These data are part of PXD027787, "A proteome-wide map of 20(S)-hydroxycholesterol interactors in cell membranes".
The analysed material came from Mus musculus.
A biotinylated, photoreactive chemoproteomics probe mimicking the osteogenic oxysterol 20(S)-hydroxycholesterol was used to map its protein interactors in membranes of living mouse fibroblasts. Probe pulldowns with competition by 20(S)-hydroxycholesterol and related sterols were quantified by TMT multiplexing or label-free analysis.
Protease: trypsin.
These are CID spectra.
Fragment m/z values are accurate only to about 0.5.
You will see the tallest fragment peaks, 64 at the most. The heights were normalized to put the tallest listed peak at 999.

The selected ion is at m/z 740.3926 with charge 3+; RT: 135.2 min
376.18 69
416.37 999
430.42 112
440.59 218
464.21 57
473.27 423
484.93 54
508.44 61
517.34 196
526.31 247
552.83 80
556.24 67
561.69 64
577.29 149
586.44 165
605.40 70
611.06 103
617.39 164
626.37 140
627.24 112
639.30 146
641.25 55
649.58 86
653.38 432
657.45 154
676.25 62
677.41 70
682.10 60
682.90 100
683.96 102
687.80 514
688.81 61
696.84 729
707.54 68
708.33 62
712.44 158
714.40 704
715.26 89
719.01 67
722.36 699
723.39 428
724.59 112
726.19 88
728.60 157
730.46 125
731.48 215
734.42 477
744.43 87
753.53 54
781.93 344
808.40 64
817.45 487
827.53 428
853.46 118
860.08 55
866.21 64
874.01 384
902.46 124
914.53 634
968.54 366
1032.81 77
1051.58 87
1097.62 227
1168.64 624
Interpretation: [TMT6plex]-AYLYLDEAHSIGALGPSGR (confidence 99%)
Modifications: a TMT 6/10/11-plex tag on the N-terminus
Formula: C97[13C]4H156N25[15N]O30
Bond coverage: 13 of 18
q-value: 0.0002
Neutral mass: 2218.156 Da
Order not shown by the fragments: A1-Y2, Y4-L5, P16-R19
Annotated peaks: y4 at 416.37, y5 at 473.27, y6 at 586.44, y7 at 657.45, y8 at 714.40, y9 at 827.53, y10 at 914.53, y11 at 1051.58, y11++ at 526.31, y12++ at 561.69, y13++ at 626.37, y14++ at 683.96, b2 at 464.21, b3 at 577.29, b5 at 853.46, b6 at 968.54, b7 at 1097.62, b8 at 1168.64, b9++ at 653.38, b10++ at 696.84, b11++ at 753.53, b12++ at 781.93, b13++ at 817.45, b14++ at 874.01, b15++ at 902.46, y7-H2O at 639.30, y11-H2O++ at 517.34, y12-H2O++ at 552.83, y13-H2O++ at 617.39, y15-H2O++ at 731.48, b11-H2O++ at 744.43, b13-H2O++ at 808.40, a4 at 712.44, precursor-H2O+++ at 734.42, y8 isotope at 715.26